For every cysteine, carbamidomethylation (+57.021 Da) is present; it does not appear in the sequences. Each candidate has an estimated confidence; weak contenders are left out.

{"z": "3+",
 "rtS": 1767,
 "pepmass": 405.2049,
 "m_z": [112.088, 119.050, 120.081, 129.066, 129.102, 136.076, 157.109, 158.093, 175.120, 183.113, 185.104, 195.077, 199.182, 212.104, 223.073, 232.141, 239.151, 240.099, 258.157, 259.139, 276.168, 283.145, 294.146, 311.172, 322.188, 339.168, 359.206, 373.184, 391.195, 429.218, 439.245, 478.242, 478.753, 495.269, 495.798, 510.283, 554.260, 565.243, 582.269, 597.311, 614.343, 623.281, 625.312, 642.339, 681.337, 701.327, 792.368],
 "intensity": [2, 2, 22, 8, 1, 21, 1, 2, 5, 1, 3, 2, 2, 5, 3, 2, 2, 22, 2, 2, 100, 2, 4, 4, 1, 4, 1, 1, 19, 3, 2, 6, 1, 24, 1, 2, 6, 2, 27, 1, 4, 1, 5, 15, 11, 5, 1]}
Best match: EQVRFYDTR
Probability correct: 99%
Molecular formula: C53H80N16O17
Calculated mass: 1212.5887 Da
Precursor error: +3.4 ppm
Intensity explained: 78%
Cleavages seen: 7 of 8
Source protein: NF-kappa-B inhibitor-interacting Ras-like protein 2 (NKIRAS2, Q9NYR9)
Observed mass: 1212.593 Da
Order not fixed by the main ion series: E1-Q2
Assigned peaks:
112.088,immonium R-NH3
120.081,immonium F
136.076,immonium Y
157.109,y1-H2O
158.093,y1-NH3
175.120,y1
240.099,b2-H2O
258.157,y2-H2O
259.139,y2-NH3
276.168,y2
339.168,b3-H2O
373.184,y3-H2O
391.195,y3
429.218,y6 2+
478.753,y7 2+
495.269,b4-H2O
554.260,y4
582.269,internal RFYD
642.339,b5-H2O
701.327,y5

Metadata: The analysed material came from Homo sapiens. The protease used was trypsin. Peptides were fragmented with HCD.